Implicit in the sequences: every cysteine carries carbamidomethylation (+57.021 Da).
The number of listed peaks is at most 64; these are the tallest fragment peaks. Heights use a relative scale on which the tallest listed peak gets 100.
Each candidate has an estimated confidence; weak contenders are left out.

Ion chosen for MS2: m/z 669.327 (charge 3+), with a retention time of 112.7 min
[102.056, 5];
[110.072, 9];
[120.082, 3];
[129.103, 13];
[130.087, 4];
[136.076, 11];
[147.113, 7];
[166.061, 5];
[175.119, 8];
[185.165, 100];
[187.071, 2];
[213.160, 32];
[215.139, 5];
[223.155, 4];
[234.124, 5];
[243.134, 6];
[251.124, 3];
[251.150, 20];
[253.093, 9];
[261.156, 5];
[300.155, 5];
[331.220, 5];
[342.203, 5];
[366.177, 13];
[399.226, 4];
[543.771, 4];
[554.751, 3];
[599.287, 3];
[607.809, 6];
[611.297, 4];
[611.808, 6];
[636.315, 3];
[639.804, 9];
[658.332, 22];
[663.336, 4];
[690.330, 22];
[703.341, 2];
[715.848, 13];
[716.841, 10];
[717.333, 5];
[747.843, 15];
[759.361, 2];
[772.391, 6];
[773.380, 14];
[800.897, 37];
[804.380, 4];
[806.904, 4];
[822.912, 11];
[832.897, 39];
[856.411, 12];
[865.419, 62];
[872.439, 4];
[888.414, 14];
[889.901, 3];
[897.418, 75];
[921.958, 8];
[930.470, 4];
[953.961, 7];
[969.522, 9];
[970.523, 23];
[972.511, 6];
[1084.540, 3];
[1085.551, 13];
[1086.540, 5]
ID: VIEGLDTGLQGM[+15.9949]CVGERR - 0.90
Formula: C81H140N26O29S2; Explained intensity: 67%; Bonds covered: 11 of 17; Species: Homo sapiens
Peak annotations: 102.056 E immonium, 175.119 y1, 185.165 a2, 187.071 internal EG, 213.160 b2, 215.139 internal IE-CO, 243.134 internal IE, 300.155 internal IEG, 331.220 y2, 342.203 b3, 399.226 b4, 554.751 y9^2+, 607.809 y11-CH4SO^2+, 611.297 y10^2+, 639.804 y11^2+, 658.332 y12-CH4SO^2+, 690.330 y12^2+, 715.848 y13-CH4SO^2+, 747.843 y13^2+, 759.361 y6-NH3, 772.391 y14-CH4SO^2+, 800.897 y15-CH4SO^2+, 804.380 y14^2+, 832.897 y15^2+, 865.419 y16-CH4SO^2+, 888.414 y16-H2O^2+, 897.418 y16^2+, 921.958 y17-CH4SO^2+, 953.961 y17^2+

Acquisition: This one is from Homo sapiens. The sample: material: cells; extract: HLA class I bound peptides (immunoprecipitation); fraction: SCX fraction 2. These are HCD spectra.